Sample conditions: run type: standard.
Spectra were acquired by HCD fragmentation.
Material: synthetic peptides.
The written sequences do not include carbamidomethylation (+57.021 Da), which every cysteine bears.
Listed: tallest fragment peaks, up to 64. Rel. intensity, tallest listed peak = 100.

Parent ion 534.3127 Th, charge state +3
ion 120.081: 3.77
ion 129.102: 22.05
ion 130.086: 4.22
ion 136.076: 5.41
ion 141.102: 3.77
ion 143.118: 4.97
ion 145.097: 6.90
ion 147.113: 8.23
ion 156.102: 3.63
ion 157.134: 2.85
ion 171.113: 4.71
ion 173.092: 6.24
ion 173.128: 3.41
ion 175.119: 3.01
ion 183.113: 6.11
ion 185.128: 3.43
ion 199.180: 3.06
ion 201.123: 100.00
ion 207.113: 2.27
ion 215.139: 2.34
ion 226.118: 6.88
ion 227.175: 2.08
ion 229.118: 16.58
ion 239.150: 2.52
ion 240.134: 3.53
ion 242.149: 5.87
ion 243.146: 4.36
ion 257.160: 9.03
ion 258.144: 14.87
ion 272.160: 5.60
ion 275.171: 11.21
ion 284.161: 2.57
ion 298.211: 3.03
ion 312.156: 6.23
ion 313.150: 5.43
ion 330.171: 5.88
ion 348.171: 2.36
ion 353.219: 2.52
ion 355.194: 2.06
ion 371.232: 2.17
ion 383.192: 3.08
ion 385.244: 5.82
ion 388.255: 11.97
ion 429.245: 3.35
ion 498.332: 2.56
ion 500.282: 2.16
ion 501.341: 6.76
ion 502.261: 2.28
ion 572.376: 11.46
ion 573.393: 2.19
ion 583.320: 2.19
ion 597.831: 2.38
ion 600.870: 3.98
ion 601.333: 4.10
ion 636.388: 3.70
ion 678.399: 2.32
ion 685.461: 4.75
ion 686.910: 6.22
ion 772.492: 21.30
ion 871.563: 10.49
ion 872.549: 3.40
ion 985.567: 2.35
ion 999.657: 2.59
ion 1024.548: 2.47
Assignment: DLTASNKVSLALLQK (99%)
Elemental formula: C70H125N19O23
Calculated monoisotopic mass: 1599.9196 Da
Mass error: -2.1 ppm
Intensity explained: 77%
Cleavages seen: 12 of 14
Observed mass: 1599.916 Da
Residues the ladder does not order: D1-L2, S5-N6
Peak assignments:
147.113: y1
275.171: y2
388.255: y3
501.341: y4
572.376: y5
685.461: y6
772.492: y7
871.563: y8
999.657: y9
600.870: y11^2
636.388: y12^2
686.910: y13^2
229.118: b2
129.102: y1-H2O
130.086: y1-NH3
257.160: y2-H2O
258.144: y2-NH3
371.232: y3-NH3
678.399: y13-NH3^2
312.156: b3-H2O
383.192: b4-H2O
201.123: a2
145.097: internal-TA-CO
157.134: internal-LA-CO
173.092: internal-TA
185.128: internal-LA
199.180: internal-LL-CO
215.139: internal-LT
227.175: internal-LL
242.149: internal-LQ
243.146: internal-NK
272.160: internal-SLA
298.211: internal-LAL
385.244: internal-SLAL
429.245: internal-SNKV